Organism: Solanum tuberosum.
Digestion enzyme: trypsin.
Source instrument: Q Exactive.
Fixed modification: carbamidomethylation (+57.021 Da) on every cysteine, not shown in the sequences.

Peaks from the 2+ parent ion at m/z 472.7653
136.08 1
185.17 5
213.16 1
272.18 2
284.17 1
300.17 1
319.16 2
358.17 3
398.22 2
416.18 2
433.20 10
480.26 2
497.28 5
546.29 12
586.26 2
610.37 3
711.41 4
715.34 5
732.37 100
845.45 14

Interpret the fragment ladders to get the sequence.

The uncharged mass of the precursor at m/z 472.7653 (2+) is 943.516 Da.

Starting from water plus a proton (19.018), the y series reads from the C-terminus:
y? 319.16: +300.14 = a mass that would fit H + Y, or N + W
y? 433.20: +114.04 = N
y? 546.29: +113.09 = L/I
y? 732.37: +186.08 = W
y? 845.45: +113.08 = L/I
Gap from the last y ion to MH+: 99.07 = V

Sequence with mass gaps: VLWLN[gap 300.14]. Read L as L or I.

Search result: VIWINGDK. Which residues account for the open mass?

GDK accounts for the 300.14 gap (calc. 300.143).
The peptide's calculated mass is 943.513 Da.

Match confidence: very high
Assigned peaks: 185.17 a2, 213.16 b2, 272.18 IW-CO internal, 300.17 IW internal, 319.16 y3, 358.17 y6-NH3 2+, 416.18 y4-NH3, 433.20 y4, 546.29 y5, 715.34 y6-NH3, 732.37 y6, 845.45 y7